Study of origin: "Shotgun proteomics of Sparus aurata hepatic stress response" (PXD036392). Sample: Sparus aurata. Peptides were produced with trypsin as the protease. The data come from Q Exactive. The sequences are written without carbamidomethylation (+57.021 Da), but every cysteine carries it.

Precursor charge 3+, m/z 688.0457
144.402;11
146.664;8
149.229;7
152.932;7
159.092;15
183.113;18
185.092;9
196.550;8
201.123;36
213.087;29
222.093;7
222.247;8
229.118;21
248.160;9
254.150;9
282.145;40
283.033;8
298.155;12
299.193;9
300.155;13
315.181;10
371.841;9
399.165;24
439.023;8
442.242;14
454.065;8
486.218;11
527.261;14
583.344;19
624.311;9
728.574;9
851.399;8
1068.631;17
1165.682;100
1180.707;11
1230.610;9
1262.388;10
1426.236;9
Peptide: EVAAPDWKPPPEATLVLTK (prob. 90%)
Precursor mass error: +0.3 ppm
Cleavages seen: 5 of 18
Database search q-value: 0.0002
Protein match: Protein disulfide-isomerase A4 (PDIA4, A0A671WKI0)
Taxon: Sparus aurata
Measured neutral mass: 2061.115 Da
Peak labels: [(248.160, "y2"), (1068.631, "y10"), (1165.682, "y11"), (583.344, "y11^2+"), (229.118, "b2"), (300.155, "b3"), (282.145, "b3-H2O"), (201.123, "a2"), (185.092, "internal PD-CO"), (213.087, "internal PD"), (315.181, "internal WK"), (399.165, "internal PDW"), (527.261, "internal PDWK"), (624.311, "internal PDWKP"), (159.092, "Imm-W")]